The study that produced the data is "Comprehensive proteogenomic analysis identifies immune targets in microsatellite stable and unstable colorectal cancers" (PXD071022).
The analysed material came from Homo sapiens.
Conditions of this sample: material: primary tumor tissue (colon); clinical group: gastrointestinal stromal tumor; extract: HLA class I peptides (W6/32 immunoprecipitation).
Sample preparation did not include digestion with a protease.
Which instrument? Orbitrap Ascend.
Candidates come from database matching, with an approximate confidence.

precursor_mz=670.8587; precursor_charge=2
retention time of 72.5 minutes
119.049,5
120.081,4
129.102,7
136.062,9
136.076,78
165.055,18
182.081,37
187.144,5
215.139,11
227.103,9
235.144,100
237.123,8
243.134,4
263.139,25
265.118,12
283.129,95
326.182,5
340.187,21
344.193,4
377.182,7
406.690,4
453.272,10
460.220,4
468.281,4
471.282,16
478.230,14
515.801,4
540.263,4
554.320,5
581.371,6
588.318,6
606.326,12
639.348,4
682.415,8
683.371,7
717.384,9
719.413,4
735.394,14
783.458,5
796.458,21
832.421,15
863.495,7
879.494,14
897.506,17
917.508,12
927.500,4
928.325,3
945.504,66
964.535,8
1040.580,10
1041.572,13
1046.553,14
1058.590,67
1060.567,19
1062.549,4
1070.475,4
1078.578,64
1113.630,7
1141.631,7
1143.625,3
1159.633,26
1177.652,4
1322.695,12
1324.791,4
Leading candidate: YVNTKPEILTY (prob. 0.99)
PTMs: none; Monoisotopic mass: 1339.7024 Da; Cleavages seen: 9 of 10; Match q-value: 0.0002; Protein match: Mast/stem cell growth factor receptor Kit (KIT, P10721); Protein positions: 408-418; Protein's organism: Homo sapiens; Measured neutral mass: 1339.703 Da; Residues the ladder does not order: P6-E7
Marked peaks: 136.076 -> immonium Y, 182.081 -> y1, 187.144 -> int(LT-28), 215.139 -> int(LT), 227.103 -> int(PE), 235.144 -> a2, 243.134 -> int(EI), 263.139 -> b2, 265.118 -> y2-18, 283.129 -> y2, 326.182 -> int(NTK-18), 340.187 -> int(PEI), 344.193 -> int(NTK), 377.182 -> b3, 453.272 -> int(PEIL), 460.220 -> b4-18, 468.281 -> int(KPEI), 478.230 -> b4, 554.320 -> int(PEILT), 588.318 -> b5-18, 606.326 -> b5, 717.384 -> y6-18, 735.394 -> y6, 832.421 -> b7, 863.495 -> y7, 917.508 -> a8, 927.500 -> b8-18, 945.504 -> b8, 964.535 -> y8, 1040.580 -> b9-18, 1041.572 -> b9-17, 1058.590 -> b9, 1060.567 -> y9-18, 1078.578 -> y9, 1141.631 -> b10-18, 1159.633 -> b10, 1177.652 -> y10